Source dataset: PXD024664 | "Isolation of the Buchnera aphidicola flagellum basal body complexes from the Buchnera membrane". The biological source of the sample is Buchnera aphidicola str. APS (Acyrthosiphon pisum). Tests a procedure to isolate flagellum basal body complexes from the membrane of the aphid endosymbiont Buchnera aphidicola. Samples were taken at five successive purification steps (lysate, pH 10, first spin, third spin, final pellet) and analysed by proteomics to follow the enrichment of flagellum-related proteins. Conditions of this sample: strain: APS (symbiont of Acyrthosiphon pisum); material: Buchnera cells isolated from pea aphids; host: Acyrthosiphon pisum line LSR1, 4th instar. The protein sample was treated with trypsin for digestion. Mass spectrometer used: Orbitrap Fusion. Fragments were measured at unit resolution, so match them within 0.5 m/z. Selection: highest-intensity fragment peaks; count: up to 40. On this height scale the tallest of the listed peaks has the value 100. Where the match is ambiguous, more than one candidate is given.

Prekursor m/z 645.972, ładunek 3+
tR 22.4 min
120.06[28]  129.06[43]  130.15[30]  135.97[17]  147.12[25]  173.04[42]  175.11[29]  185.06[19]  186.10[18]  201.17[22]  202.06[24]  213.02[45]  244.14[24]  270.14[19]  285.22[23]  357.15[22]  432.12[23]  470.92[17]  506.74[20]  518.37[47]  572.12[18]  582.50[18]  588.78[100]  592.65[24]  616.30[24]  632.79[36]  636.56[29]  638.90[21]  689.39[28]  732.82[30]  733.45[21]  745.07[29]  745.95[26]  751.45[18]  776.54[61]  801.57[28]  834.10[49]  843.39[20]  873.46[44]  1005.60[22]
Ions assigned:
- y1, 147.12
- y5, 582.50
- y9²⁺, 518.37
- y11²⁺, 632.79
- y12²⁺, 689.39
- y13²⁺, 732.82
- y14²⁺, 776.54
- y15²⁺, 834.10
- y16³⁺, 588.78
- b2, 173.04
- b3, 270.14
- y1-H2O, 129.06
- y2-NH3, 244.14
- a4, 357.15
- imm. Y, 135.97
Top hit: DGPDSSINDSRPLYSANK (confident)
Mods: none; Calculated mass: 1934.8970 Da; Explained intensity: 47%; Bond coverage: 9 of 17; Source protein: Membrane protein insertase YidC (yidC, P57131)